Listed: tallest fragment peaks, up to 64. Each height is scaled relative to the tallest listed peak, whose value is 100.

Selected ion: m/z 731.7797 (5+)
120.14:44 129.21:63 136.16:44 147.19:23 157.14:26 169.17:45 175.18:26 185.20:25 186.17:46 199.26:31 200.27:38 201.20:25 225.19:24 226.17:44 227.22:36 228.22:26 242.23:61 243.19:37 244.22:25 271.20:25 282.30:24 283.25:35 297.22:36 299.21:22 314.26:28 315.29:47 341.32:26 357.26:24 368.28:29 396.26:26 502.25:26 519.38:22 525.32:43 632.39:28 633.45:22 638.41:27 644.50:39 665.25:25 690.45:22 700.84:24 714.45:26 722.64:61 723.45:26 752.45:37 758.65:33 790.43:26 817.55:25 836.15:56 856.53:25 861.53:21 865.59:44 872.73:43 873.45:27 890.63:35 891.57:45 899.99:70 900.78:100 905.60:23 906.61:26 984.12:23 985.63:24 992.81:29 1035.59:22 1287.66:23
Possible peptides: unidentified
Measured neutral mass: 3653.862 Da

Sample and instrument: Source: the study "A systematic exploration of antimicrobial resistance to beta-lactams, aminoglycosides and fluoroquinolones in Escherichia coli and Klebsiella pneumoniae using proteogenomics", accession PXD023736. The sample is from Escherichia coli. Overnight Mueller-Hinton II broth cultures pelleted; lysis in deoxycholate buffer with heat and sonication, reduction, alkylation, acetone precipitation, trypsin digestion; nano-LC C18 90-min gradient, Orbitrap Fusion Lumos DDA, HCD with ion trap MS/MS. Sample details: material: cell pellet; medium: Mueller-Hinton II broth; time: overnight culture. Digestion was done with trypsin. Fragmentation was carried out by HCD, with Orbitrap Fusion Lumos as the instrument. Fragment m/z values are accurate only to about 0.5.